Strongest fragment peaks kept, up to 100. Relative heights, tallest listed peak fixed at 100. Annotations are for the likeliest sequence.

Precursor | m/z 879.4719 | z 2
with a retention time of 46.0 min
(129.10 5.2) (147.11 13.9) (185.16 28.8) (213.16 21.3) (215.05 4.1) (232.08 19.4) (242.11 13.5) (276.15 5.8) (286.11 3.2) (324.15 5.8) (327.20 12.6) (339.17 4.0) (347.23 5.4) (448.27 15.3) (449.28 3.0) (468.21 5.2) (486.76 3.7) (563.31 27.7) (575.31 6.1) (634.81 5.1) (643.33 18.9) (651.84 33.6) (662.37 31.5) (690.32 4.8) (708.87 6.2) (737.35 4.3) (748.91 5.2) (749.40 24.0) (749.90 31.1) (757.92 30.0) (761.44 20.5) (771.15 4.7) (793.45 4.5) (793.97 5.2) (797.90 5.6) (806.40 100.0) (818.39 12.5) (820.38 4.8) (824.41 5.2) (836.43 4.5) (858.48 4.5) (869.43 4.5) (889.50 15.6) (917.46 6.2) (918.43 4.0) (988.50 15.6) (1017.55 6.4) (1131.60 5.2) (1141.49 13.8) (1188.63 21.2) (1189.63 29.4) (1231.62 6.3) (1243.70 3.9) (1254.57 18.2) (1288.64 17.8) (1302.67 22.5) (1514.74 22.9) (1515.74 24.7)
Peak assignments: 129.10 -> y1-18, 147.11 -> y1, 286.11 -> NGN internal, 327.20 -> VLN internal, 347.23 -> y3, 448.27 -> y4, 563.31 -> y5, 643.33 -> y12-17(2+), 651.84 -> y12(2+), 662.37 -> y6, 748.91 -> y14-18(2+), 749.40 -> y14-17(2+), 749.90 -> y14-17(2+) 13C, 757.92 -> y14(2+), 761.44 -> y7, 889.50 -> y8, 1017.55 -> y9, 1131.60 -> y10, 1188.63 -> y11, 1189.63 -> y11 13C, 1302.67 -> y12
Best match: SRVLNGNQQVVDTSLK (prob. 0.90)
Molecular formula: C73H128N24O26 | Mass error: -7.9 ppm | Cleavages seen: 12 of 15 | Source protein: FMR1-interacting protein NUFIP2 (NUFIP2, Q7Z417) | Residues: 121-136 | Taxon: Homo sapiens | Order taken from the database: S1-R2, V3-L4, S14-L15

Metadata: Sample source (organism): Homo sapiens. The sample: strain: U2OS; extract: His10-SUMO-2 conjugate purification (denaturing). Ion dissociation was performed by HCD.